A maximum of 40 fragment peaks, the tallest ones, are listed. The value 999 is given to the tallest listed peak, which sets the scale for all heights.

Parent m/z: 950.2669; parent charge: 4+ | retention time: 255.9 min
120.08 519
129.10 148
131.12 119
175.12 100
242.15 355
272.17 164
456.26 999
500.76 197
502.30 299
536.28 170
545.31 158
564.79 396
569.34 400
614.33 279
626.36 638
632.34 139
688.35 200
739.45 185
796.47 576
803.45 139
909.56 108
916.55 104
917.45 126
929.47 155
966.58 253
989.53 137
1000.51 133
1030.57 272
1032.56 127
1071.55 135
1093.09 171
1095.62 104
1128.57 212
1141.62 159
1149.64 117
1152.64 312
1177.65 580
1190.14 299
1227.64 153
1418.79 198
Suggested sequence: LQPPPPLPFGLGGFPPPPGVSPAEAAGVGEGLGLGLPSPR via the M+1 peak
Assignment confidence: high
Mods: none
Chemical formula: C178H274N44O48
Monoisotopic mass: 3796.0352 Da
Intensity explained: 60%
Stretches of unproven order: L1-Q2, P3-F14, P17-V28, P37-S38
Fragment ions:
- y1, 175.12
- y2, 272.17
- y4, 456.26
- y5, 569.34
- y6, 626.36
- y7, 739.45
- y8, 796.47
- y9, 909.56
- y10, 966.58
- y11, 1095.62
- y12, 1152.64
- y24(2+), 1093.09
- y25(2+), 1141.62
- y26(2+), 1190.14
- b2, 242.15
- b14, 1418.79
- internal-PPPPL, 502.30
- internal-PPPPGV, 545.31
- imm F, 120.08

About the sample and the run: organism=Homo sapiens. Conditions of this sample: material: cell line; strain: PEO1. The proteins were cleaved with trypsin. Fragmentation technique: HCD.